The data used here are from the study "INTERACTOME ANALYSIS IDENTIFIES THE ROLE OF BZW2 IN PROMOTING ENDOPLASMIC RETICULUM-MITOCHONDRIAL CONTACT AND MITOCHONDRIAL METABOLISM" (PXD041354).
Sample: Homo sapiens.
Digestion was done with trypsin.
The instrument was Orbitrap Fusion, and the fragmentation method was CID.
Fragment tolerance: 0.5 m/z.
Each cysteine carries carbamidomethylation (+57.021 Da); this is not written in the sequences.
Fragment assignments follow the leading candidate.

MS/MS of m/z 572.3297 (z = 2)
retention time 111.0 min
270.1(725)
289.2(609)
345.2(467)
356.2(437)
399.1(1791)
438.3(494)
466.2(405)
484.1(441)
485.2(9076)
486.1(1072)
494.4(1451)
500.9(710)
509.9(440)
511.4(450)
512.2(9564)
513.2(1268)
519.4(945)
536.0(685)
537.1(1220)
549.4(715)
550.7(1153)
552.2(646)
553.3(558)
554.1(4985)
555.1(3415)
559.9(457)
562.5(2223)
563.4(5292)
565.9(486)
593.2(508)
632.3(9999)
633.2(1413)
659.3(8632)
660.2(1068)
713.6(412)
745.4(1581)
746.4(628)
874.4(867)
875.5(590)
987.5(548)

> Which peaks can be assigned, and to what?
270.1	b(2)
289.2	y(2)
399.1	b(3)
485.2	y(4)
486.1	y(4) M+1
494.4	y(8)^2+
512.2	b(4)
513.2	b(4) M+1
563.4	precursor-H2O^2+
632.3	y(5)
633.2	y(5) M+1
659.3	b(5)
660.2	b(5) M+1
745.4	y(6)
746.4	y(6) M+1
874.4	y(7)
875.5	y(7) M+1
987.5	y(8)

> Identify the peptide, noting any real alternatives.
* [Carbamyl]-LLELFPVNR (probable)

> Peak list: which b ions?
b2, b3, b4 and b5.

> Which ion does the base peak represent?
m/z: 632.3 | Ion: y(5) | Description: the last 5 residues (FPVNR), charge 1+